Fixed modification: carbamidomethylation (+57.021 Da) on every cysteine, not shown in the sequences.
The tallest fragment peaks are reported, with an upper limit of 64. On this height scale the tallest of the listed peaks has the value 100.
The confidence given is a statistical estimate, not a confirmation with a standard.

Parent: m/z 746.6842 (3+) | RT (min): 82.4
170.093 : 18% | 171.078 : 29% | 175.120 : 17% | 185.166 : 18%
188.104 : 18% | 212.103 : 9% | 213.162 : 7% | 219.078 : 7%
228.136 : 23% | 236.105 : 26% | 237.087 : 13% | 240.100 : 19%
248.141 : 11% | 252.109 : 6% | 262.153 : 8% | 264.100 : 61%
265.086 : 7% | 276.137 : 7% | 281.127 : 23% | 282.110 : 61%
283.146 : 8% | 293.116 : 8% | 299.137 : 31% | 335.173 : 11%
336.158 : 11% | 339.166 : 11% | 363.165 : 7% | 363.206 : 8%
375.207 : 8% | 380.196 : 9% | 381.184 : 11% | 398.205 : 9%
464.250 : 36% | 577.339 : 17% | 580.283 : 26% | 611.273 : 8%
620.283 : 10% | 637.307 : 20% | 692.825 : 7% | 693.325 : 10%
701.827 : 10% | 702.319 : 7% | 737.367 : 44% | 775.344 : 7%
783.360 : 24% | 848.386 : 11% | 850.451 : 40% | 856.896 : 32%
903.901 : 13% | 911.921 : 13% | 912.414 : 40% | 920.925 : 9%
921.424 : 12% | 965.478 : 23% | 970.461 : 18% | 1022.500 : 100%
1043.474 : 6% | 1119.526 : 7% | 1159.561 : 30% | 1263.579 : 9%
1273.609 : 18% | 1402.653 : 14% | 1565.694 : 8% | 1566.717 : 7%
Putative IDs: {"(+42.01)-QQVQFYENHGDICITTSR": "75%", "something else": "25%"}
Precursor neutral mass: 2237.031 Da
What each peak is: 171.078: b1 | 175.120: y1 | 228.136: int. QV | 248.141: int. QF-CO | 252.109: int. NH | 262.153: y2 | 276.137: int. QF | 281.127: b2-H2O | 282.110: b2-NH3 | 293.116: int. YE | 299.137: b2 | 363.206: y3 | 375.207: int. VQF | 380.196: b3-H2O | 381.184: b3-NH3 | 398.205: b3 | 464.250: y4 | 577.339: y5 | 580.283: y10++ | 637.307: y11++ | 692.825: y12-H2O++ | 693.325: y12-H2O++ 13C | 701.827: y12++ | 737.367: y6 | 783.360: y13++ | 848.386: y14-NH3++ | 850.451: y7 | 856.896: y14++ | 911.921: y15-H2O++ | 912.414: y15-NH3++ | 920.925: y15++ | 921.424: y15++ 13C | 965.478: y8 | 970.461: y16++ | 1022.500: y9 | 1119.526: parent++ | 1159.561: y10 | 1273.609: y11 | 1402.653: y12

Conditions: Organism: Bombyx mori. Conditions of this sample: material: whole animal; time: egg, freshly laid (white); stage: egg. Enzyme used for proteolysis: trypsin. Instrument and fragmentation method: Orbitrap Exploris 480, HCD.